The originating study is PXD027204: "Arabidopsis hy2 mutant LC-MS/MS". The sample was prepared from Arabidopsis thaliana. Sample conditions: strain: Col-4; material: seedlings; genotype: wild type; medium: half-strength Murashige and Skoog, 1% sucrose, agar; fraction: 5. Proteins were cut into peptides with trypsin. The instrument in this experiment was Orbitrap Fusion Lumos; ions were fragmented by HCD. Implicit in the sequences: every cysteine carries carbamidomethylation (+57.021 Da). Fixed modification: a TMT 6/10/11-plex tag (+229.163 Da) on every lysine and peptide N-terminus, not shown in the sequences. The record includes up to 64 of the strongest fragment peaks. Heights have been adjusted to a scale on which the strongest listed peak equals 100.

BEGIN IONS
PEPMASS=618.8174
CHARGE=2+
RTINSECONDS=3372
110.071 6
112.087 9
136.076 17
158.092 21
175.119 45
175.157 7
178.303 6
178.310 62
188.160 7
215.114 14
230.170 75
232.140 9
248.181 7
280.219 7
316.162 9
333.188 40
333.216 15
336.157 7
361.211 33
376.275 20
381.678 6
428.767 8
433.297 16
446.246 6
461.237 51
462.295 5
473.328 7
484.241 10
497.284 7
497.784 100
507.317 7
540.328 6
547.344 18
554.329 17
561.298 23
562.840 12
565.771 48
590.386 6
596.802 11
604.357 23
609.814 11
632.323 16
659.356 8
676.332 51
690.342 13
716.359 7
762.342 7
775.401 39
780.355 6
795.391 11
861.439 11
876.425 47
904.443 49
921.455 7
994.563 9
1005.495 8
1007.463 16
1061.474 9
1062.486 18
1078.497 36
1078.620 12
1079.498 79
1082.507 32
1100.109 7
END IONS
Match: MWEVETGR
P(correct): 99%
Monoisotopic mass: 1235.6171 Da
Peak assignments: 112.087 = imm R-NH3, 158.092 = y1-NH3, 175.119 = y1, 215.114 = y2-NH3, 230.170 = cleaved tag, 232.140 = y2, 316.162 = y3-NH3, 333.188 = y3, 333.216 = a1, 361.211 = b1, 561.298 = y5, 609.814 = p-H2O++, 676.332 = b3, 690.342 = y6, 775.401 = b4, 876.425 = y7, 904.443 = b5, 1005.495 = b6